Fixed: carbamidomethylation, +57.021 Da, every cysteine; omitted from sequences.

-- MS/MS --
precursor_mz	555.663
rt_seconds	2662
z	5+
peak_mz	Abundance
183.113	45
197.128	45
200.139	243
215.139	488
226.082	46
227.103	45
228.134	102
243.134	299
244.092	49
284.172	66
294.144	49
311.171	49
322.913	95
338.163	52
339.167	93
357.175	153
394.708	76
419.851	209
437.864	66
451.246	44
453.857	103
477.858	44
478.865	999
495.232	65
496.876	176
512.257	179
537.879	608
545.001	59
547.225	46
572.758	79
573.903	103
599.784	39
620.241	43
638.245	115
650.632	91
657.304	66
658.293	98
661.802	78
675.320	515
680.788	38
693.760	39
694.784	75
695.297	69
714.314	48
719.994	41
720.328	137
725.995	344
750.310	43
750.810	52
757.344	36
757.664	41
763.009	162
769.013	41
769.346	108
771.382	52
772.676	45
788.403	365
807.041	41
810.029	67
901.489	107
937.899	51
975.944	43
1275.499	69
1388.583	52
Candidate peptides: {"LENLEPEHEYKCDSEILYNNHK": "high, 90%"}
Monoisotopic mass: 2773.2654 Da
Matched intensity: 41%
Organism: Homo sapiens
Observed mass: 2773.279 Da
Order taken from the database: L1-E2, P6-E7, H8-E15, H21-K22
Annotated peaks:
a2: 215.139
b2: 243.134
y2: 284.172
y5²⁺: 338.163
b3-H2O: 339.167
b3: 357.175
y6²⁺: 394.708
y7²⁺: 451.246
y4-NH3: 495.232
y4: 512.257
y15³⁺: 650.632
y5-NH3: 658.293
y5: 675.320
y17³⁺: 725.995
y18³⁺: 769.013
y18³⁺ iso1: 769.346
y6-NH3: 771.382
y6: 788.403
y7: 901.489

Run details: Sampled organism(s): Homo sapiens. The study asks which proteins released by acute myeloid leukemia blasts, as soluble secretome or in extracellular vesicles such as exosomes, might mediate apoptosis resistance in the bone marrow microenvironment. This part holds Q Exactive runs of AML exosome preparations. Sample details: clinical group: acute myeloid leukemia; method: LC-MS/MS, Q Exactive. The protease used was trypsin. The data were collected using HCD fragmentation.